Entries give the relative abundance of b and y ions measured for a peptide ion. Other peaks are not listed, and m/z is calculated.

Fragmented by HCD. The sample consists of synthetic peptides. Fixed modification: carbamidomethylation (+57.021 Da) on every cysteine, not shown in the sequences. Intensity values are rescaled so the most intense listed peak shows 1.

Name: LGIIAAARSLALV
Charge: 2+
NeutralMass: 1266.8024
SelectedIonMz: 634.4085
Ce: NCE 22
m/z        Abundance  label
118.086    0.040      y1
171.113    0.010      b2
231.170    0.450      y2
284.197    0.290      b3
302.207    0.160      y3
397.281    0.170      b4
415.292    0.020      y4
427.266    0.020      b9^2
468.318    0.150      b5
483.808    0.150      b10^2
492.814    0.060      y10^2
502.324    0.030      y5
519.327    1.000      b11^2
539.355    0.090      b6
549.356    0.040      y11^2
575.869    0.590      b12^2
610.392    0.040      b7
658.425    0.080      y6
729.462    0.170      y7
766.493    0.050      b8
800.499    0.280      y8
853.525    0.050      b9
871.536    0.390      y9
966.609    0.250      b10
984.620    0.160      y10
1037.647   0.650      b11
1150.731   0.070      b12
1154.726   0.020      y12
$$$$

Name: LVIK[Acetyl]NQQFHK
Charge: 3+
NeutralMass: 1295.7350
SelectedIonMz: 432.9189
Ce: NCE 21
m/z        Abundance  label
147.113    0.030      y1
213.160    0.140      b2
401.204    0.030      y6^2
431.240    0.020      y3
486.257    0.140      y7^2
542.799    1.000      y8^2
559.299    0.020      y4
592.333    0.280      y9^2
687.357    0.010      y5
801.400    0.080      y6
971.506    0.020      y7
$$$$

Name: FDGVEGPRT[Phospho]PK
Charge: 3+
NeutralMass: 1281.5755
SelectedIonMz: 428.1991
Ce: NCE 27
m/z        Abundance  label
147.113    0.230      y1
244.166    0.890      y2
263.103    0.220      b2
320.124    0.080      b3
368.181    0.130      y6^2
432.702    0.110      y7^2
482.237    0.040      y8^2
510.747    0.970      y9^2
568.261    1.000      y10^2
678.333    0.040      y5
735.355    0.110      y6
864.398    0.100      y7
$$$$

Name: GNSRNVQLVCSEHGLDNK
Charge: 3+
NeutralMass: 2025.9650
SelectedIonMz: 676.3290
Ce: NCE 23
m/z        Abundance  label
147.113    0.030      y1
261.156    0.520      y2
342.177    0.070      y6^2
376.183    0.030      y3
378.691    0.030      b7^2
435.233    0.200      b8^2
484.767    0.090      b9^2
530.230    0.090      y9^2
546.288    0.080      y5
579.764    0.030      y10^2
628.316    0.030      b6
636.306    0.050      y11^2
683.347    0.060      y6
741.349    0.140      b13^2
756.375    0.080      b7
826.402    0.100      b15^2
869.459    0.130      b8
883.916    1.000      b16^2
899.422    0.090      y8
940.937    0.110      b17^2
968.527    0.080      b9
1059.452   0.200      y9
1158.521   0.050      y10
1344.632   0.020      b12
$$$$

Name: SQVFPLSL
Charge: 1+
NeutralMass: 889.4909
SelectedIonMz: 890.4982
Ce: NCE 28
m/z        Abundance  label
216.098    0.270      b2
219.134    0.060      y2
315.166    0.550      b3
332.218    0.030      y3
429.271    1.000      y4
462.235    0.130      b4
559.287    0.050      b5
576.339    0.290      y5
672.372    0.040      b6
759.404    0.050      b7
$$$$

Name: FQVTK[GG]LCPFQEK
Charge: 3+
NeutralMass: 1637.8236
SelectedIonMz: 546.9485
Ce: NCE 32
m/z        Abundance  label
147.113    0.100      y1
276.134    0.510      b2
324.671    0.090      y5^2
359.698    0.020      b5^2
375.203    0.080      b3
404.214    0.080      y3
404.687    0.050      y6^2
416.240    0.020      b6^2
476.250    0.050      b4
551.282    0.130      y4
582.298    0.060      y8^2
618.316    0.020      b9^2
632.821    0.100      y9^2
648.335    1.000      y5
682.345    0.070      b10^2
718.388    0.050      b5
808.366    0.370      y6
831.472    0.060      b6
921.450    0.200      y7
1163.588   0.030      y8
$$$$

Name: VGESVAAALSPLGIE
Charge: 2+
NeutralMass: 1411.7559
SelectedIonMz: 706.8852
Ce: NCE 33
m/z        Abundance  label
148.060    1.000      y1
157.097    0.095      b2
261.145    0.397      y2
286.140    0.143      b3
318.166    0.111      y3
373.172    0.111      b4
431.250    0.048      y4
472.240    0.063      b5
528.303    1.000      y5
543.277    0.063      b6
614.314    0.127      b7
615.335    0.571      y6
685.352    0.238      b8
798.436    0.159      b9
799.456    0.095      y8
885.468    0.206      b10
982.520    0.063      b11
1152.626   0.190      b13
1265.710   0.048      b14
$$$$

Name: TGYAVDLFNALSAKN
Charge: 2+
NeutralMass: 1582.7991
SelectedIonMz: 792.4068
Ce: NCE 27
m/z        Abundance  label
133.061    0.040      y1
159.076    0.080      b2
261.156    0.290      y2
322.140    1.000      b3
332.193    0.180      y3
393.177    0.920      b4
419.225    0.590      y4
492.245    0.320      b5
532.309    0.190      y5
596.322    0.020      y11^2
603.346    0.130      y6
607.272    0.160      b6
713.372    0.030      y13^2
717.389    0.280      y7
720.356    0.090      b7
726.380    0.020      b14^2
864.457    0.440      y8
867.425    0.040      b8
977.541    0.220      y9
981.468    0.020      b9
1052.505   0.080      b10
1092.568   0.870      y10
1165.589   0.040      b11
1191.637   0.450      y11
1262.674   0.300      y12
1425.737   0.020      y13
$$$$

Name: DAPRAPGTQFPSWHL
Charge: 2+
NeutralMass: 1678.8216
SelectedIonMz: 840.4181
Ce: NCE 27
m/z        Abundance  label
269.161    0.980      y2
440.225    0.100      b4
455.240    0.160      y3
511.262    0.240      b5
521.259    0.070      b10^2
639.325    0.480      y5
706.341    0.060      b13^2
747.386    0.400      y13^2
766.384    0.130      b8
774.871    0.730      b14^2
782.905    1.000      y14^2
786.393    0.120      y6
894.443    0.220      b9
1041.511   0.480      b10
1169.574   0.150      y10
1225.596   0.150      b12
1411.675   0.230      b13
$$$$

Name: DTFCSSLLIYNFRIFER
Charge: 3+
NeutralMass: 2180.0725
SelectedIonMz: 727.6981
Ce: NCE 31
m/z        Abundance  label
175.119    0.080      y1
217.082    0.110      b2
364.150    0.020      b3
491.267    0.020      y7^2
572.799    0.080      y8^2
629.341    0.140      y9^2
685.883    0.270      y10^2
742.425    0.190      y11^2
785.941    0.350      y12^2
829.457    1.000      y13^2
909.472    0.930      y14^2
983.006    0.370      y15^2
$$$$

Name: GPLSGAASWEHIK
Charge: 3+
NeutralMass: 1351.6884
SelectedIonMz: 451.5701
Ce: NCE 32
m/z        Abundance  label
147.113    0.210      y1
155.081    1.000      b2
199.132    0.020      y3^2
260.197    0.180      y2
268.166    0.090      b3
355.198    0.090      b4
356.692    0.080      y5^2
397.256    0.340      y3
400.208    0.180      y6^2
412.219    0.030      b5
435.727    0.140      y7^2
471.246    0.060      y8^2
483.256    0.050      b6
499.756    0.090      y9^2
526.298    0.320      y4
543.272    0.150      y10^2
554.293    0.020      b7
599.814    0.030      y11^2
712.378    0.300      y5
799.410    0.470      y6
870.447    0.270      y7
941.484    0.060      y8
998.505    0.110      y9
1085.537   0.090      y10
$$$$